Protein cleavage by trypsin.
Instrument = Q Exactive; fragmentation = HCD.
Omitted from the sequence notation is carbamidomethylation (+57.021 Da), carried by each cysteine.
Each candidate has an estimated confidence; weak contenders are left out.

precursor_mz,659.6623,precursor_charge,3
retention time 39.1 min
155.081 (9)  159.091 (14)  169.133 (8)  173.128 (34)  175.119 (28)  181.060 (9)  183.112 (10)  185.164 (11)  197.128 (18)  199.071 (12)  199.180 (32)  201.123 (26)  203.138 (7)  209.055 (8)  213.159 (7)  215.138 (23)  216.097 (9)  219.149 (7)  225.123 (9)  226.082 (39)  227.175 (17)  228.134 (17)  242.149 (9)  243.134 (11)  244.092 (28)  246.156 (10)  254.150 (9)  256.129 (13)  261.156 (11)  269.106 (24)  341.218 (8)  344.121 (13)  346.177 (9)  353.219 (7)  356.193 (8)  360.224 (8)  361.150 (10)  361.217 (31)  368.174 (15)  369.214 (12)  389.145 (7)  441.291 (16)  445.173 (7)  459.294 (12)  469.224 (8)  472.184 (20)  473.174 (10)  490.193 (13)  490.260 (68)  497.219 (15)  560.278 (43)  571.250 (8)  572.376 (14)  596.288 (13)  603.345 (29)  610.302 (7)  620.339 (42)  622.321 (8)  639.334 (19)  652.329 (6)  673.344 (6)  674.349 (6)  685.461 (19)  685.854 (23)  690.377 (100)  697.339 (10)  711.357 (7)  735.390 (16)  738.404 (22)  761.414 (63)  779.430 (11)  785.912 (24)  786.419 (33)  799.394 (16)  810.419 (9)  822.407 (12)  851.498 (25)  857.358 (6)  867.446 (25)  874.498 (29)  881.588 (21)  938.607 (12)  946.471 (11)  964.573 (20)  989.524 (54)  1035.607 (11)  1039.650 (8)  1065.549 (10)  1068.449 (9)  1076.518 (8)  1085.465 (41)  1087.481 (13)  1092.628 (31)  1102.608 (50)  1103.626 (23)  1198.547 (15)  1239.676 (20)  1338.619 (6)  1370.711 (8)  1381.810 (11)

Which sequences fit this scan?
ENYTVMHLDLASLESVR
Chance of being right: 99%
Other possibilities: nothing close

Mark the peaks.
int(TV-CO): 173.13
y1+: 175.12
int(TV-H2O): 183.11
int(TV): 201.12
int(LE-CO): 215.14
a2+: 216.10
int(LE-H2O): 225.12
b2-H2O+: 226.08
int(LE): 243.13
b2+: 244.09
int(MH): 269.11
y3+: 361.22
int(VMH): 368.17
b3-H2O+: 389.15
int(TVMH): 469.22
b4-H2O+: 490.19
y4+: 490.26
int(MHLD): 497.22
y5+: 603.35
y11++: 620.34
y6-NH3+: 673.34
y12++: 685.85
y6+: 690.38
y13++: 735.39
y7+: 761.41
y14++: 785.91
y14++ isotope: 786.42
b7-H2O+: 857.36
y15++: 867.45
y8+: 874.50
y9+: 989.52
b9-H2O+: 1085.47
y10+: 1102.61
b10-H2O+: 1198.55
y11+: 1239.68
y12+: 1370.71
Looks chimeric with: IIPGTLPSSATGPVILVVNK [z=3] - b2+ 227.18, y2+ 261.16, y3+ 360.22, y4+ 459.29, y5+ 572.38, y6+ 685.46, y9+ 938.61, y10+ 1039.65, y14+ 1381.81